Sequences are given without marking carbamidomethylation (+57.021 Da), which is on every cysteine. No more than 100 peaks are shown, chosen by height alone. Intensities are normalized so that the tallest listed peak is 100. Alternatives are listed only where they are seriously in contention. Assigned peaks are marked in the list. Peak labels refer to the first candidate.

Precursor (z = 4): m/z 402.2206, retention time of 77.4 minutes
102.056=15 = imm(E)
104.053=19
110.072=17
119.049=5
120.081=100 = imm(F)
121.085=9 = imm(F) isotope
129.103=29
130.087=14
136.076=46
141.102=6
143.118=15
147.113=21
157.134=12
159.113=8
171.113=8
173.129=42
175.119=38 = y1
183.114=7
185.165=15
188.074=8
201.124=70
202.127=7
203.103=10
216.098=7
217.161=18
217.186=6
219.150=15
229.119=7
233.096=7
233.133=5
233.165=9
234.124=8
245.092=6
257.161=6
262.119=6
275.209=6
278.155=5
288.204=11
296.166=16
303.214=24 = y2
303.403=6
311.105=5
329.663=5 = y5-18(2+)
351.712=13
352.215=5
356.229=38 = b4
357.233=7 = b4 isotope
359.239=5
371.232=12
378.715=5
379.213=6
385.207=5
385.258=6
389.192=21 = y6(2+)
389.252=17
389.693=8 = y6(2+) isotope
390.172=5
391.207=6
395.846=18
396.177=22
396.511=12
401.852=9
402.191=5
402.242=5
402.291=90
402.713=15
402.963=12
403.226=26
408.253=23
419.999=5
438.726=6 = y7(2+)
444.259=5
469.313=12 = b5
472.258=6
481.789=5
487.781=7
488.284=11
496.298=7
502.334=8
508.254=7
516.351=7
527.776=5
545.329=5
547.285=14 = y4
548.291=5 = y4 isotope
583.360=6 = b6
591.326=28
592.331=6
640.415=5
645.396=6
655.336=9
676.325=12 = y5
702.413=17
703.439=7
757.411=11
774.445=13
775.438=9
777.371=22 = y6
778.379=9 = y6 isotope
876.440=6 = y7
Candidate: KGVAINFVTEEDKR
Match confidence: 99%
Monoisotopic mass: 1604.8522 Da | Bond coverage: 9 of 13 | Source protein: Eukaryotic initiation factor 4A-II (EIF4A2, Q14240) | Neutral mass: 1604.853 Da | Order taken from the database: K1-A4, E11-D12

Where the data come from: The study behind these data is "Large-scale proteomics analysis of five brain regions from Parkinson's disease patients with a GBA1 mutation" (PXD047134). The origin of the sample is Homo sapiens. Conditions of this sample: material: brain tissue; clinical group: idiopathic Parkinson's disease. Protein cleavage by trypsin. Instrument: Q Exactive HF (fragmentation by HCD).